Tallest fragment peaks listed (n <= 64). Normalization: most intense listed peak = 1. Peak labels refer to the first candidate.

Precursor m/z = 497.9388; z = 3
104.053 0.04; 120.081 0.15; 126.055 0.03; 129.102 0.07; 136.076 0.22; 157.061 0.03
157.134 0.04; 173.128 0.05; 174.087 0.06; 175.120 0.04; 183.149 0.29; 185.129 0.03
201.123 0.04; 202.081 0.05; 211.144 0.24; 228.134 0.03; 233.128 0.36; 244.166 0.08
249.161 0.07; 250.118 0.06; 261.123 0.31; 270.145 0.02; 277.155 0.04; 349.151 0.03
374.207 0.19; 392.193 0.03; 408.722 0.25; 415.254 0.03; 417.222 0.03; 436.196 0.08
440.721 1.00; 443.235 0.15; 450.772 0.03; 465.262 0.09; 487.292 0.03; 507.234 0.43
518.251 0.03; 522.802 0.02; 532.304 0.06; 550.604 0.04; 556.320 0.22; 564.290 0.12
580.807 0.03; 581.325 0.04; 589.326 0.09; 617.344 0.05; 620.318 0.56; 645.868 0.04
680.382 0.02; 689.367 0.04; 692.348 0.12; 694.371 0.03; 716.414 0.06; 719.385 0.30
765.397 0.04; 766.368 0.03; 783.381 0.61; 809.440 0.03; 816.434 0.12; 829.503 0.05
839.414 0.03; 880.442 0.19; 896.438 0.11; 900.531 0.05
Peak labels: 244.17 [y2 +PK] | 617.34 [y5 +NKM] | 716.41 [y6 +V] | 829.50 [y7 +L] | 415.25 [y7++] | 900.53 [y8 +A] | 450.77 [y8++] | 532.30 [y9++ +Y] | 589.33 [y10++ +N] | 645.87 [y11++ +I] | 202.08 [b2 +NS] | 129.10 [y1-H2O] | 580.81 [y10-NH3++] | 680.38 [y12-H2O++] | 174.09 [a2] | 104.05 [Imm-M] | 136.08 [Imm-Y]
First choice: NSINYALVNKMPK, 90%
Modified residues: none; Elemental formula: C66H110N18O19S; Calculated monoisotopic mass: 1490.7915 Da; Bonds covered: 8 of 12; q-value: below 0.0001; Precursor neutral mass: 1490.795 Da; Order taken from the database: N1-S2, N9-M11, P12-K13
Likely also present: LPYLANM[Oxidation]R, 2+, precursor 497.26. Ions: 175.12 [y1] | 211.14 [b2] | 374.21 [b3] | 436.20 [y3] | 487.29 [b4] | 507.23 [y4] | 620.32 [y5] | 783.38 [y6] | 880.44 [y7]

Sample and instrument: The proteins had been digested by trypsin. Instrument and fragmentation method: Orbitrap Exploris 480, HCD.